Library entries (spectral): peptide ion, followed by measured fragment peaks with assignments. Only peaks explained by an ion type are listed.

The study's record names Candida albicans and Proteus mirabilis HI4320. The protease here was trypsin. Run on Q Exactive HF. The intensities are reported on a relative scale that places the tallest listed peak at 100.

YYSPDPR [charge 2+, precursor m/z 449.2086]
136.076/73[imm Y] 157.109/1[y1-H2O] 158.093/5[y1-NH3] 175.119/29[y1] 213.087/4[int. PD] 251.103/1[int. YS]
254.162/3[y2-H2O] 255.145/7[y2-NH3] 272.172/100[y2] 299.139/21[a2] 327.134/3[b2] 571.284/4[y5]
734.346/2[y6]
Match confidence: 0.95

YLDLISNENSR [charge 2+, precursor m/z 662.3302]
136.076/100[imm Y] 158.092/6[y1-NH3] 175.119/38[y1] 201.124/36[int. IS] 249.160/62[a2] 262.149/4[y2]
277.155/22[b2] 359.168/5[y3-NH3] 376.195/7[y3] 392.182/51[b3] 619.278/9[y5] 689.285/5[y6-NH3]
706.312/61[y6] 819.396/35[y7] 932.482/15[y8] 1047.508/34[y9]
Match confidence: 0.99

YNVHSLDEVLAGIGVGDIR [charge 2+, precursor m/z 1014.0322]
136.076/22[imm Y] 173.128/22[int. SL-CO] 175.119/32[y1] 201.124/14[int. SL] 225.098/21[int. HS] 261.090/8[b2-NH3]
278.113/35[b2] 288.203/100[y2] 486.244/14[a4] 514.237/10[b4] 616.340/11[y6] 786.437/11[y8]
857.470/17[y9] 958.412/9[b8] 970.561/23[y10] 1069.625/14[y11] 1198.669/25[y12] 1313.695/12[y13]
1513.804/16[y15]
Match confidence: 0.99

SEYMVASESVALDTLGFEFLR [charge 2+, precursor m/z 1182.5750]
120.081/19[imm F] 136.076/54[imm Y] 158.092/4[y1-NH3] 171.112/5[int. VA] 175.119/29[y1] 187.143/4[int. TL-CO]
189.087/8[a2] 199.070/5[b2-H2O] 203.121/11[int. MV-CO] 205.097/7[int. GF] 215.139/5[int. TL] 217.082/44[b2]
231.115/10[int. MV] 267.117/17[int. YM-CO] 288.203/4[y2] 293.112/5[int. EY] 295.110/22[int. YM] 302.153/7[int. MVA]
316.147/5[int. ESV] 334.138/6[int. GFE] 362.134/11[b3-H2O] 380.145/100[b3] 387.187/6[int. VASE] 394.181/7[int. YMV]
435.271/17[y3] 483.191/6[a4] 493.171/8[b4-H2O] 511.186/22[b4] 564.312/8[y4] 592.241/8[b5-H2O]
610.256/9[b5] 663.287/6[b6-H2O] 681.283/4[b6] 711.383/6[y5] 768.405/25[y6] 881.480/10[y7]
982.536/48[y8] 1097.566/21[y9] 1210.640/19[y10] 1281.683/38[y11] 1380.743/11[y12] 1467.781/19[y13]
1596.807/9[y14] 1683.858/19[y15] 1736.877/5[y16-H2O] 1754.904/18[y16] 1853.957/5[y17]
Match confidence: 0.99